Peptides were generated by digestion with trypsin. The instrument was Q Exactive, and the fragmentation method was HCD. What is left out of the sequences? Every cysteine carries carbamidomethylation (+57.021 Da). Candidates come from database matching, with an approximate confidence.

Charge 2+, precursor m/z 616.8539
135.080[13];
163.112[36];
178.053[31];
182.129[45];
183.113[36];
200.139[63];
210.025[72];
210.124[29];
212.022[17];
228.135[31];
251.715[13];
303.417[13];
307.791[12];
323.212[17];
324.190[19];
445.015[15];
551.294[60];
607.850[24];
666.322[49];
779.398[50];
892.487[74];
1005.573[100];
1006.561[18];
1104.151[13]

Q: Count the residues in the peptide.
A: Residue count: 11.

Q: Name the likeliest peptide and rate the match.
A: QVILLDFGATR (firm)

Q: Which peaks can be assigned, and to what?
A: 551.29 (y5) | 666.32 (y6) | 779.40 (y7) | 892.49 (y8) | 1005.57 (y9) | 228.14 (b2) | 210.12 (b2-H2O) | 323.21 (b3-H2O) | 324.19 (b3-NH3) | 200.14 (a2) | 607.85 (prec-H2O^2+)

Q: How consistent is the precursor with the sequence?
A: The m/z should be 616.8535 in theory, so the error is +0.6 ppm.

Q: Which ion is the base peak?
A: The peak at m/z 1005.573 comes from y9, that is, the last 9 residues (ILLDFGATR), charge 1+.

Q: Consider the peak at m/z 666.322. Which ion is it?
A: That peak, m/z 666.322, is y6: the last 6 residues (DFGATR), charge 1+.

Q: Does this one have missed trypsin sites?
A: Missed cleavages: none.